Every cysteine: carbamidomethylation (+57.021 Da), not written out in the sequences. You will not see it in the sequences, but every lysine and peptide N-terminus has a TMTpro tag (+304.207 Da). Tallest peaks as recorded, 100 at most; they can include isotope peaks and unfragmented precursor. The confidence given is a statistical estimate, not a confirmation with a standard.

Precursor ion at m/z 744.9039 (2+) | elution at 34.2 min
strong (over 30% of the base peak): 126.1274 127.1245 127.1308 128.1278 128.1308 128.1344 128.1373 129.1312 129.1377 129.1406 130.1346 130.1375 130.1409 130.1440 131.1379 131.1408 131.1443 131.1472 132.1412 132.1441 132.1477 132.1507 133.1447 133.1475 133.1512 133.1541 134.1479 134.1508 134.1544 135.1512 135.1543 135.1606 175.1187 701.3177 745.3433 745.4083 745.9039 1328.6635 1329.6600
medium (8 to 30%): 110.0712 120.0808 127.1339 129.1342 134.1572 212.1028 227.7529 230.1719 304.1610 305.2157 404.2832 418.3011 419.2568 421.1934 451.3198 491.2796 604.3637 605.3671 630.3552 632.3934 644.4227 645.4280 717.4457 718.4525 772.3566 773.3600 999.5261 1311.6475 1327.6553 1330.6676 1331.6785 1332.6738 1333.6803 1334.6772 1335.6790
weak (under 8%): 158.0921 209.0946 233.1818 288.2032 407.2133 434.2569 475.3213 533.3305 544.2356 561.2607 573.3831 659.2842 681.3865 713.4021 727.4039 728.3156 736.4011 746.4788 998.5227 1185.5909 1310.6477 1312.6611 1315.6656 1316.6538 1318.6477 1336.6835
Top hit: GELLPNPSSDR
Conf.: confident, 98%
Chemical formula: C57[13C]7H106N16[15N]2O22; Theoretical neutral mass: 1487.7905 Da; Mass error: +1.9 ppm; Precursor neutral mass: 1487.793 Da; Stretches of unproven order: G1-E2, P5-N6, P7-D10
Marked peaks: 126.1274 [reporter ion], 127.1245 [reporter ion], 127.1308 [reporter ion], 127.1339 [reporter ion], 128.1278 [reporter ion], 128.1308 [reporter ion], 128.1344 [reporter ion], 128.1373 [reporter ion], 129.1312 [reporter ion], 129.1342 [reporter ion], 129.1377 [reporter ion], 129.1406 [reporter ion], 130.1346 [reporter ion], 130.1375 [reporter ion], 130.1409 [reporter ion], 130.1440 [reporter ion], 131.1379 [reporter ion], 131.1408 [reporter ion], 131.1443 [reporter ion], 131.1472 [reporter ion], 132.1412 [reporter ion], 132.1441 [reporter ion], 132.1477 [reporter ion], 132.1507 [reporter ion], 133.1447 [reporter ion], 133.1475 [reporter ion], 133.1512 [reporter ion], 133.1541 [reporter ion], 134.1479 [reporter ion], 134.1508 [reporter ion], 134.1544 [reporter ion], 134.1572 [reporter ion], 135.1512 [reporter ion], 135.1543 [reporter ion], 135.1606 [reporter ion], 158.0921 [y1-NH3+], 175.1187 [y1+], 305.2157 [cleaved tag], 491.2796 [b2+], 544.2356 [y5-NH3+], 561.2607 [y5+], 604.3637 [b3+], 605.3671 [b3+ isotope], 717.4457 [b4+], 718.4525 [b4+ isotope], 772.3566 [y7+], 998.5227 [y9+]

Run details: The sample was taken from Homo sapiens. Digestion was done with trypsin. Fragmentation was carried out by HCD.